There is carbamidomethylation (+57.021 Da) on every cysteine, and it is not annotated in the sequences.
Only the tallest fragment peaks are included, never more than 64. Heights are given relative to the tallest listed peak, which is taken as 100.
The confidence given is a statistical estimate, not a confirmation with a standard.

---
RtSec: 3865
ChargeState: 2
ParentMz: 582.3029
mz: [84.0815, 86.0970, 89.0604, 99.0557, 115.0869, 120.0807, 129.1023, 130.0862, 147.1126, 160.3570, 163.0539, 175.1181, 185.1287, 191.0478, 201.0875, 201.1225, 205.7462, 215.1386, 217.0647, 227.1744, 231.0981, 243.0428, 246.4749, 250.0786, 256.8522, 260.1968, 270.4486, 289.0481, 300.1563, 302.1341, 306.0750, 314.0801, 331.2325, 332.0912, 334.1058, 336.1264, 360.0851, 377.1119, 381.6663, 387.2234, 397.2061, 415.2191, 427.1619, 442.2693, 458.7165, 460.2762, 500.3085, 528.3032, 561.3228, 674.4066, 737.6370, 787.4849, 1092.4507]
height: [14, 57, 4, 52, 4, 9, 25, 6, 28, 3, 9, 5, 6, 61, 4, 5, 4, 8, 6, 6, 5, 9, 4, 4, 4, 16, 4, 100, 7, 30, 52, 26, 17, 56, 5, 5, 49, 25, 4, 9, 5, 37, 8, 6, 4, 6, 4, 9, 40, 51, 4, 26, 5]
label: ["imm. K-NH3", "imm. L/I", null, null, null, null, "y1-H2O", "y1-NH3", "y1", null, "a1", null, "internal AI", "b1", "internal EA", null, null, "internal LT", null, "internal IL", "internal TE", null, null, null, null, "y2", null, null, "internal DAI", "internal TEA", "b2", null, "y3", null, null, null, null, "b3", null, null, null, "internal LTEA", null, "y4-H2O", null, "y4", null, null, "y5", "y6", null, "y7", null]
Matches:
#1 [Carbamyl]-M[Oxidation]DAILTEAIK (high, 99%)
Mods: carbamylation on the N-terminus and oxidation on M1
Monoisotopic mass: 1162.5904 Da
Precursor error: +0.7 ppm
Intensity explained: 57%
Bond coverage: 9 of 9
From protein: Heterochromatin protein 1-binding protein 3 (HP1BP3, Q5SSJ5)
Residues: 161-170
Taxon: Homo sapiens
Measured neutral mass: 1162.591 Da

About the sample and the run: Organism(s): Homo sapiens. Experimental condition: material: lung tissue; clinical group: lung squamous cell carcinoma tumor; method: label-free LC-MS/MS, Q Exactive, basic reversed-phase fractionation; fraction: bRPLC fraction 08. The digestion used trypsin. For these spectra the fragmentation method was HCD.